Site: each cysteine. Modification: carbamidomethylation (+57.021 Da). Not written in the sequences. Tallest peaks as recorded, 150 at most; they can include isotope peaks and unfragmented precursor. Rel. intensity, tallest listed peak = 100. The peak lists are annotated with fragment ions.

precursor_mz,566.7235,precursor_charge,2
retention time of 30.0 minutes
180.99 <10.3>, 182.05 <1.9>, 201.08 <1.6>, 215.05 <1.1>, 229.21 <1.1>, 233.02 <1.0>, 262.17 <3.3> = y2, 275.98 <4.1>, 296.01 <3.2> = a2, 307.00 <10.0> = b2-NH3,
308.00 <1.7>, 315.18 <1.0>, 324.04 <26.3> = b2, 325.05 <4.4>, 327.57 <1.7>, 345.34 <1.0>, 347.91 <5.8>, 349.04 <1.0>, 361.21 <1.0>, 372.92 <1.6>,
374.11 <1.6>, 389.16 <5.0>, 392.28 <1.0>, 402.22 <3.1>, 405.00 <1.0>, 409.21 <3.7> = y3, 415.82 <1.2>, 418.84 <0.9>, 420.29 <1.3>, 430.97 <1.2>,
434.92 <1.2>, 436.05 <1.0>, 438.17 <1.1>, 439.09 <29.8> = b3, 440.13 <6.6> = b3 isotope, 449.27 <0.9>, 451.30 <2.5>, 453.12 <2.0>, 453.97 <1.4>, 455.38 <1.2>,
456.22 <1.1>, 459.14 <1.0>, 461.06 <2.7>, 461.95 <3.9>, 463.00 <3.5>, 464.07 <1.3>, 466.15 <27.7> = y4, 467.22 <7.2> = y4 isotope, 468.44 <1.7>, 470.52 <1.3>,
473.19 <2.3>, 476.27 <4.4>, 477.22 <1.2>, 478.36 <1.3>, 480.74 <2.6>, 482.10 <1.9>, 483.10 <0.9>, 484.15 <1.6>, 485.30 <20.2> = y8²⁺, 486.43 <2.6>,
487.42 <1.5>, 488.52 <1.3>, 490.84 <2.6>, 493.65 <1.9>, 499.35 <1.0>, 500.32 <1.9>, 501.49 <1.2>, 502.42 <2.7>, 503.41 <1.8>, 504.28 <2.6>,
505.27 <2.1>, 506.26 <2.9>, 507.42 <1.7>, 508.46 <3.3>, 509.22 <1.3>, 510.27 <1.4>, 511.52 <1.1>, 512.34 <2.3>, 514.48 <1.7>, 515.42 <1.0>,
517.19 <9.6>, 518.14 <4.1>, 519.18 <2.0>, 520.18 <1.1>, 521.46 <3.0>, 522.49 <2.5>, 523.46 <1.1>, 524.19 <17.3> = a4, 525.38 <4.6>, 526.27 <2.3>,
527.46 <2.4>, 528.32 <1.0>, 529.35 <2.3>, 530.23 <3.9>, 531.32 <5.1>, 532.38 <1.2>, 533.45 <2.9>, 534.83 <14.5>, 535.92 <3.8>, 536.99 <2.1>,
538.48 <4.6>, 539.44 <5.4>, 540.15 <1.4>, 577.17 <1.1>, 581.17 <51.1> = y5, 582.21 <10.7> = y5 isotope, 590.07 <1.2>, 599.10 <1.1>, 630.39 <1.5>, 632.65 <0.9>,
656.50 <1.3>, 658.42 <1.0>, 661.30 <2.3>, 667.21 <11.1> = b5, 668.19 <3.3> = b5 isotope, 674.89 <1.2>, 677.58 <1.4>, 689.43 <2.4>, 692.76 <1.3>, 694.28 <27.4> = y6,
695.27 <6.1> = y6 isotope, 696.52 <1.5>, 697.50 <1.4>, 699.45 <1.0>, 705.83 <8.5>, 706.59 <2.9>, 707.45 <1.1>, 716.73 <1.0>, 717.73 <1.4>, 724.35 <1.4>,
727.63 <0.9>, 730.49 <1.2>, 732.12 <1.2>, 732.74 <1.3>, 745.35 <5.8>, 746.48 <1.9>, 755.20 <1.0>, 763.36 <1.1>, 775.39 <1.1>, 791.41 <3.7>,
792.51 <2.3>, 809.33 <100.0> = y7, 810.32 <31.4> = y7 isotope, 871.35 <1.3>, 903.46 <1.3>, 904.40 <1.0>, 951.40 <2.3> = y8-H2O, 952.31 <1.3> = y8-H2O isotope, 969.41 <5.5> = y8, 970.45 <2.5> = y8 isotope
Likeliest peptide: YCDIDGM[+15.9949]SR
Certainty: 99%
Modifications: oxidation on M7 | Chemical formula: C44H69N13O18S2 | Calculated monoisotopic mass: 1131.4325 Da | Mass error: -0.0 ppm | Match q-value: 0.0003 | From protein: Endo-1,4-beta-glucanase (celM, Q601F0) | Location: 10-18 | Organism: Mesomycoplasma hyopneumoniae | Neutral mass: 1131.432 Da | Order not fixed by the main ion series: S8-R9

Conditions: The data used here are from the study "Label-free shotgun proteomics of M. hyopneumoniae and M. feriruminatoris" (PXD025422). The study's record names Mesomycoplasma hyopneumoniae 232 and Mycoplasma feriruminatoris. Experimental condition: strain: 232; material: cells; medium: Hayflick medium without glucose with 0.5% sodium pyruvate; time: 48 h growth. Proteolysis: trypsin. Instrument: LTQ Orbitrap Velos, CID. Fragment masses are of low resolution, good to about 0.5 m/z.